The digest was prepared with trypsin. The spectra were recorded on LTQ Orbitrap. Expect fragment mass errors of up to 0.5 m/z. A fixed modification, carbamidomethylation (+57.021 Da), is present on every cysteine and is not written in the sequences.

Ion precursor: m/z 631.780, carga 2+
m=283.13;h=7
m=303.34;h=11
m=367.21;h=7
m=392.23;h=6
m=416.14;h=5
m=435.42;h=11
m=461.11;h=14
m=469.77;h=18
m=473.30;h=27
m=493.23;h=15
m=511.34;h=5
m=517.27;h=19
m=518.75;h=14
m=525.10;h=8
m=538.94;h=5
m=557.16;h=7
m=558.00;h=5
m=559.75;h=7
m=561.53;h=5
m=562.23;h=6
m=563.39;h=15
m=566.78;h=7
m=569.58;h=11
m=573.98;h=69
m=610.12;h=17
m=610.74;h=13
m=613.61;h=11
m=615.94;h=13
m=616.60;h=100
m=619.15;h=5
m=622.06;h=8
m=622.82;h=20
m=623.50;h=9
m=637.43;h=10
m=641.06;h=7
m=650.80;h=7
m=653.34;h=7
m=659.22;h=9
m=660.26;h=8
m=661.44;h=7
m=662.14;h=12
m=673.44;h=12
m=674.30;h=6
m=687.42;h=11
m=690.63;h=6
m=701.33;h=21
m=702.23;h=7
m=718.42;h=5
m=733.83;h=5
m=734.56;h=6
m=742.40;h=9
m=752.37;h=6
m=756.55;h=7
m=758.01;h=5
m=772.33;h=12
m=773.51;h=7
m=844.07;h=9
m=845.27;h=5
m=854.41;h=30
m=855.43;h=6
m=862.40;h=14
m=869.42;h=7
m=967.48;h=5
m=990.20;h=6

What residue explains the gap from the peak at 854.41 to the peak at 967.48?
Gap: 113.07 | Match: leucine or isoleucine (L/I) | Residue mass: 113.08

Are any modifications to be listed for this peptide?
Yep: phosphorylation on S3 and phosphorylation on S5.

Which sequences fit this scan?
1. AGS[Phospho]IS[Phospho]LTGIGAR: 0.98

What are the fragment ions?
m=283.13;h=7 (none)
m=303.34;h=11 (none)
m=367.21;h=7 (none)
m=392.23;h=6 (none)
m=416.14;h=5 (y4)
m=435.42;h=11 (y9-H3PO4++)
m=461.11;h=14 (none)
m=469.77;h=18 (none)
m=473.30;h=27 (y5)
m=493.23;h=15 (none)
m=511.34;h=5 (none)
m=517.27;h=19 (none)
m=518.75;h=14 (y10-H3PO4++)
m=525.10;h=8 (none)
m=538.94;h=5 (none)
m=557.16;h=7 (none)
m=558.00;h=5 (none)
m=559.75;h=7 (none)
m=561.53;h=5 (none)
m=562.23;h=6 (none)
m=563.39;h=15 (none)
m=566.78;h=7 (none)
m=569.58;h=11 (none)
m=573.98;h=69 (none)
m=610.12;h=17 (none)
m=610.74;h=13 (none)
m=613.61;h=11 (none)
m=615.94;h=13 (none)
m=616.60;h=100 (none)
m=619.15;h=5 (none)
m=622.06;h=8 (none)
m=622.82;h=20 (precursor-H2O++)
m=623.50;h=9 (none)
m=637.43;h=10 (none)
m=641.06;h=7 (none)
m=650.80;h=7 (none)
m=653.34;h=7 (none)
m=659.22;h=9 (none)
m=660.26;h=8 (none)
m=661.44;h=7 (none)
m=662.14;h=12 (none)
m=673.44;h=12 (none)
m=674.30;h=6 (none)
m=687.42;h=11 (y7)
m=690.63;h=6 (none)
m=701.33;h=21 (none)
m=702.23;h=7 (none)
m=718.42;h=5 (none)
m=733.83;h=5 (none)
m=734.56;h=6 (none)
m=742.40;h=9 (none)
m=752.37;h=6 (none)
m=756.55;h=7 (y8-H3PO4)
m=758.01;h=5 (none)
m=772.33;h=12 (b7-H2O)
m=773.51;h=7 (b7-H2O iso1)
m=844.07;h=9 (none)
m=845.27;h=5 (none)
m=854.41;h=30 (y8)
m=855.43;h=6 (y8 iso1)
m=862.40;h=14 (b9-H3PO4)
m=869.42;h=7 (none)
m=967.48;h=5 (y9)
m=990.20;h=6 (none)

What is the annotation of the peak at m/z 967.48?
The ion y9 gives the peak at m/z 967.48; it corresponds to the last 9 residues (ISLTGIGAR), charge 1+.

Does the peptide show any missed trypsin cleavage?
Zero.

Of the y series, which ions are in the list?
y4, y5, y7, y8 and y9.